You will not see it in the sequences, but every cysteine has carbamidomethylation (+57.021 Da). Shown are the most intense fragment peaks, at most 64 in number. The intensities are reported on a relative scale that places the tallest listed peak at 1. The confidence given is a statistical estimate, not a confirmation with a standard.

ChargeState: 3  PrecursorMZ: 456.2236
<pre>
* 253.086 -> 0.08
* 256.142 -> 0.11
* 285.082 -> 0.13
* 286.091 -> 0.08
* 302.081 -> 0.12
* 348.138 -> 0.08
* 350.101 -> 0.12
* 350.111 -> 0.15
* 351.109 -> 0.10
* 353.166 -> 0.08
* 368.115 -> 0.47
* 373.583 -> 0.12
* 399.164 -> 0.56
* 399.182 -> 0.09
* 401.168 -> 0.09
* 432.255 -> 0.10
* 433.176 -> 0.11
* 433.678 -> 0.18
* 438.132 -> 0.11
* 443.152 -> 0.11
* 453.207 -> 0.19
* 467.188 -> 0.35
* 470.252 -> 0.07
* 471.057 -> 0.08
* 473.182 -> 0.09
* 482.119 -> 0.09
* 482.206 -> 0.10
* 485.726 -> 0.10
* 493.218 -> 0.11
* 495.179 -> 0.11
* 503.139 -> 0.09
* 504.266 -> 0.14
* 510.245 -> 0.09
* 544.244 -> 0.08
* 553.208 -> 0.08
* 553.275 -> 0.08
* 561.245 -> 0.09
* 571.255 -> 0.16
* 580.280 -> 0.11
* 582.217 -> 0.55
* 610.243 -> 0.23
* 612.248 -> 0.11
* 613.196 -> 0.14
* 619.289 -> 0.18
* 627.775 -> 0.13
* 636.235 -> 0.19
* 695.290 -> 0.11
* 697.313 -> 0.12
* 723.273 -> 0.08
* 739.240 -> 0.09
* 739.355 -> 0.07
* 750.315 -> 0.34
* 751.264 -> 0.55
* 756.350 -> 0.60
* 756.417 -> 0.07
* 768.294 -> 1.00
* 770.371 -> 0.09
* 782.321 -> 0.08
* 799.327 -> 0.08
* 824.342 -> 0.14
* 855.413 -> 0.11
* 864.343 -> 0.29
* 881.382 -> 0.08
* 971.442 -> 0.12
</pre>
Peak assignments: y4 at 504.266; y5 at 619.289; y6 at 756.350; y7 at 855.413; y8^2 at 485.726
Ranking:
  IPWDVHDDIEK 0.90
Modified residues: none | Elemental formula: C62H91N15O20 | Calculated monoisotopic mass: 1365.6565 Da | Mass error: -5.5 ppm | Cleavages seen: 5 of 10 | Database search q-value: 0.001 | Order taken from the database: I1-W3, D8-K11

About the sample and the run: The protease used was trypsin. What were the spectra measured on? timsTOF Pro.